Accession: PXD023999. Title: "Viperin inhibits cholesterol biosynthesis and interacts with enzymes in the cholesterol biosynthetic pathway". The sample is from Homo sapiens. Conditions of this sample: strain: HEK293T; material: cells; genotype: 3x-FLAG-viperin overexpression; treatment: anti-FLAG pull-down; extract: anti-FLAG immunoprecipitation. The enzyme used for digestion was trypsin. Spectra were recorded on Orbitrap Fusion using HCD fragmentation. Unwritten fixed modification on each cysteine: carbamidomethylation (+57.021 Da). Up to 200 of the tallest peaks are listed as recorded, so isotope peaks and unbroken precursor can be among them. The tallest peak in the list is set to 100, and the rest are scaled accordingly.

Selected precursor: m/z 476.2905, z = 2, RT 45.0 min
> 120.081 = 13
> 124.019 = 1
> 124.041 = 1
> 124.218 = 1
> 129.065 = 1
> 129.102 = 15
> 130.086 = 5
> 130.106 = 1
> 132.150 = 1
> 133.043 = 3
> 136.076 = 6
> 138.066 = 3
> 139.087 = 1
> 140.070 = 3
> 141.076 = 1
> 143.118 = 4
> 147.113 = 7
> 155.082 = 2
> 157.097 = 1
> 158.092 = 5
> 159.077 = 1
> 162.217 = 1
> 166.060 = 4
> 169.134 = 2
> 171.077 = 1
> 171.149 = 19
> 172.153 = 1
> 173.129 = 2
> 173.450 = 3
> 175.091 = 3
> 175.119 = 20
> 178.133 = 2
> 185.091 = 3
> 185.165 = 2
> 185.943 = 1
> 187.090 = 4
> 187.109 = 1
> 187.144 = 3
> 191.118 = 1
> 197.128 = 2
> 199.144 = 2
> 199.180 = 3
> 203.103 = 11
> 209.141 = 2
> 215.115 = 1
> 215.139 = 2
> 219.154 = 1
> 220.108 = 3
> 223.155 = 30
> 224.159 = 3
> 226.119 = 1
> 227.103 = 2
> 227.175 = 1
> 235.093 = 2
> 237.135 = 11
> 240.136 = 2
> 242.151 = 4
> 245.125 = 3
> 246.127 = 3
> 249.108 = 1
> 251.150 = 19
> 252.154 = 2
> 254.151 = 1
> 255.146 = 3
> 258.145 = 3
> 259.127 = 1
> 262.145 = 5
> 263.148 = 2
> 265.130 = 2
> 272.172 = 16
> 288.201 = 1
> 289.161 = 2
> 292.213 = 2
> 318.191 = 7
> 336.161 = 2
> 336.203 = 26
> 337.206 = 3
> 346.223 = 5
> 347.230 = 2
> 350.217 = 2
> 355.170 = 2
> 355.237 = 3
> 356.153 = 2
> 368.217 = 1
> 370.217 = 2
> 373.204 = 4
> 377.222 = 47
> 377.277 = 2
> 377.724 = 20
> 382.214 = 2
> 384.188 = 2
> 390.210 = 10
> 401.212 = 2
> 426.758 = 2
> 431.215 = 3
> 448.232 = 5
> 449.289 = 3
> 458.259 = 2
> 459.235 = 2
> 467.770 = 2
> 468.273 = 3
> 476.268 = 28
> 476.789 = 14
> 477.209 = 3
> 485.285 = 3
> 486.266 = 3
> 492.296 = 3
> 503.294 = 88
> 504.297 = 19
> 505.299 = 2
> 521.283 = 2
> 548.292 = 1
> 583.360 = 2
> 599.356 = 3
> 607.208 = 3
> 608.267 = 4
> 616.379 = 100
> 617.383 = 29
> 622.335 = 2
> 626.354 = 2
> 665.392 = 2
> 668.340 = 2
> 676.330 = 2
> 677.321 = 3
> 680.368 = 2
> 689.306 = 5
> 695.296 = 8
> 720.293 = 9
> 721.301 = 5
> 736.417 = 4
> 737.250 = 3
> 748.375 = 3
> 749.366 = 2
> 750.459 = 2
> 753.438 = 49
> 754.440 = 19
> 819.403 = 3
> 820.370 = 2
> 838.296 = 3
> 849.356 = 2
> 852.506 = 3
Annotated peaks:
y5: 616.379
y4: 503.294
y6: 753.438
y6++: 377.222
int HI-CO: 223.155
y5 iso1: 617.383
b3: 336.203
y6++ iso1: 377.724
y1: 175.119
a2: 171.149
int HI: 251.150
y4 iso1: 504.297
y6 iso1: 754.440
int VH: 237.135
y3: 390.210
b3-H2O: 318.191
y1-NH3: 158.092
y6-NH3: 736.417
int IQ: 242.151
y7: 852.506
b4: 449.289
y2-NH3: 245.125
y4-H2O: 485.285
y5-NH3: 599.356
int HIIQ: 492.296
b3 iso1: 337.206
int II-CO: 199.180
y4-NH3: 486.266
int IIQ: 355.237
int HI-CO iso1: 224.159
int VHI: 350.217
y7++: 426.758
int VH-CO: 209.141
int HI iso1: 252.154
y4 iso2: 505.299
b2: 199.144
y6-H2O++: 368.217
int II: 227.175
a2 iso1: 172.153
Assignment: VVHIIQSR (confidence 99%)
Calculated monoisotopic mass: 950.5661 Da | Error: +0.3 ppm